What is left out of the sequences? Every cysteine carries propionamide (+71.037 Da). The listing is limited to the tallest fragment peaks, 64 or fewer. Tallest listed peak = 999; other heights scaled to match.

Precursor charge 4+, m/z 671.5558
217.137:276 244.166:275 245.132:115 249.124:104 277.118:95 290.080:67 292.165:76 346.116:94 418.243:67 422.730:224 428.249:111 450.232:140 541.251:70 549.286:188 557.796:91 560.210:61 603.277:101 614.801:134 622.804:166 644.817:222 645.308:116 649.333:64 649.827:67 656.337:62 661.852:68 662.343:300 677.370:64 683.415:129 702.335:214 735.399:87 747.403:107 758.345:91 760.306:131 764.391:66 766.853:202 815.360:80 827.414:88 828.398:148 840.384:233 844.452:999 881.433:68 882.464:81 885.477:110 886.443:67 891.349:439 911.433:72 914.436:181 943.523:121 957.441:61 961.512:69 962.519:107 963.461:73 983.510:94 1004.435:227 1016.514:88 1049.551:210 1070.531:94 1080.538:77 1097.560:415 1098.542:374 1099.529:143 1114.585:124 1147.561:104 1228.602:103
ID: DSAQKDDMIFEDCGNVPSELKDR
Chance of being right: 99%
Chemical formula: C110H175N31O43S2
Monoisotopic mass: 2682.1901 Da
Cleavages seen: 12 of 22
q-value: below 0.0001
Protein match: Sodium/potassium-transporting ATPase subunit beta (ATP1B1, G3MWR4)
Position in protein: 114-136
Organism: Bos taurus
Measured neutral mass: 2682.194 Da
Peak assignments:
y3 +KDR 418.24
y6 +SEL 747.40
y7 +P 844.45
y7++ 422.73
y8 +V 943.52
y10 +GN 1114.59
y10++ 557.80
y11++ +C 644.82
y12++ +D 702.34
y13++ +E 766.85
y14++ +F 840.38
y20++++ 603.28
b7 760.31
b8 +M 891.35
b9 +I 1004.44
y7-NH3 827.41
y10-NH3 1097.56
y10-NH3++ 549.29
y13-NH3++ 758.35
int. MI-CO 217.14
int. MI 245.13
int. FE-CO 249.12
int. FE 277.12
int. DC 290.08
int. CGN 346.12
Looks chimeric with: VPMMSDPQAVLR/2 at m/z 672.35, with y6 683.42, y8 885.48, y9 1016.51, y10 1147.56

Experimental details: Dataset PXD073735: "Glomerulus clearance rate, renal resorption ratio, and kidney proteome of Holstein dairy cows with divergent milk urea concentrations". The sample was obtained from Bos taurus. Experimental condition: strain: German Holstein; material: kidney cortex and medulla; medium: total mixed ration, 15% crude protein. The protein sample was treated with trypsin for digestion. What were the spectra measured on? Q Exactive HF.